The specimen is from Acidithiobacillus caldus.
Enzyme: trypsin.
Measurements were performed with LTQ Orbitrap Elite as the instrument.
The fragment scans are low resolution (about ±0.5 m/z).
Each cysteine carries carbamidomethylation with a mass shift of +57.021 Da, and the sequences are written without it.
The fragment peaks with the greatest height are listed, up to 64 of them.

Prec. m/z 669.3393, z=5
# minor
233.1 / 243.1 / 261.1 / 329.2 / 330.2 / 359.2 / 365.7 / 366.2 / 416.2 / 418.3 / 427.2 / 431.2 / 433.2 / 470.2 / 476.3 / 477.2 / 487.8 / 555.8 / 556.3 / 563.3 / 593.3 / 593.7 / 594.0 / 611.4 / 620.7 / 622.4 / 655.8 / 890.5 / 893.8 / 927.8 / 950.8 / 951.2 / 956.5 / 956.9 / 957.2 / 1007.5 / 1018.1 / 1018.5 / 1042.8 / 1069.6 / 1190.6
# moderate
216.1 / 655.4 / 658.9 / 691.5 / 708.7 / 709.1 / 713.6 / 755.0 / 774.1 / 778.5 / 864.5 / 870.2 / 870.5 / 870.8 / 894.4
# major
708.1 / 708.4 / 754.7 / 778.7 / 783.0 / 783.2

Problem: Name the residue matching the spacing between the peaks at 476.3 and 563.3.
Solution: The step is 87.0; serine (S) has residue mass 87.0 and matches it.

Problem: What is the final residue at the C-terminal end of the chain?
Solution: K (lysine).

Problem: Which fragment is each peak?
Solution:
216.1 → b2
261.1 → y2
329.2 → b3
476.3 → b4
477.2 → b4 isotope
563.3 → b5
611.4 → b11^2
622.4 → y16^3
655.8 → y17^3
708.1 → y19^3
783.0 → y21-18^3
864.5 → b8
870.2 → y23^3
893.8 → y24^3
927.8 → y25^3
956.5 → y26^3
1018.5 → y18^2

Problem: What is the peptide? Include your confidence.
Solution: SQIFSTAEDNQSAVTVHVLQGERELARDNK [0.98]

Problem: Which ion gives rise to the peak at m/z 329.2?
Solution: m/z: 329.2 | Ion: b3 | Description: the first 3 residues (SQI), charge 1+